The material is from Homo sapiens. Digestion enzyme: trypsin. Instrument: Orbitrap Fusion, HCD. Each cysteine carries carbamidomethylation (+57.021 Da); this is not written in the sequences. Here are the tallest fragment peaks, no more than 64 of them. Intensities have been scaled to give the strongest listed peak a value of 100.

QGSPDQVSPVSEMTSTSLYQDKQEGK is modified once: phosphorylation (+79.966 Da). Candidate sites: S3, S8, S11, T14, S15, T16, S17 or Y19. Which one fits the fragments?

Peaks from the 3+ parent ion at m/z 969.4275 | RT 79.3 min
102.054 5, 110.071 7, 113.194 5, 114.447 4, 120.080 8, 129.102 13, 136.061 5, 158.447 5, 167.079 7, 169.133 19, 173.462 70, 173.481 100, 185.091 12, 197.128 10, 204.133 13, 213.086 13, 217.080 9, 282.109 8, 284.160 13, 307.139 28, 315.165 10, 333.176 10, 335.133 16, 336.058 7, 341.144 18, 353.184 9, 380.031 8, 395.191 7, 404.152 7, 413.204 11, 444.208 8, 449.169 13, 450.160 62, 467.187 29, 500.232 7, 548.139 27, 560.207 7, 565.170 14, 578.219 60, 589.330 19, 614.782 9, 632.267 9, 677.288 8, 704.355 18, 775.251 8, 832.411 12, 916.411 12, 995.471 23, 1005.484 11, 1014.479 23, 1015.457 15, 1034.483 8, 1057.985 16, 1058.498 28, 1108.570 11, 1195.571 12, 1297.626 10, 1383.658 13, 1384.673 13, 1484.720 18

S3 bears the modification, and the peptide is QGS[Phospho]PDQVSPVSEMTSTSLYQDKQEGK. S3 accounts for b5 at 565.170 and y19^2+ at 1057.985, which S8 cannot do. Checked against b5 at 565.170, y18^2+ at 1014.479 and y19^2+ at 1057.985: S3 fits, no fit for S11. Supporting ion data: y18^2+ at 1014.479, y19^2+ at 1057.985 and y13 at 1484.720. Fit: S3, not T14.

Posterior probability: 0.99
Ions assigned: b5-H3PO4 at 467.19 | b5-NH3 at 548.14 | y18^2+ at 1014.48 | y8 at 995.47 | y5 at 589.33 | y6 at 704.36 | y13 at 1484.72 | int(PDQ) at 341.14 | y19^2+ at 1057.99 | b5 at 565.17 | int(SEMT) at 449.17 | y12 isotope at 1384.67 | int(VSP) at 284.16 | y12 at 1383.66 | y2 at 204.13 | y1-H2O at 129.10 | y7 at 832.41 | y16^2+ at 916.41 | y9 at 1108.57 | y18-H2O^2+ at 1005.48 | int(PVSE) at 413.20 | y3-H2O at 315.17 | y3 at 333.18 | y4-NH3 at 444.21 | b7-NH3 at 775.25 | b3-NH3 at 336.06 | imm(E) at 102.05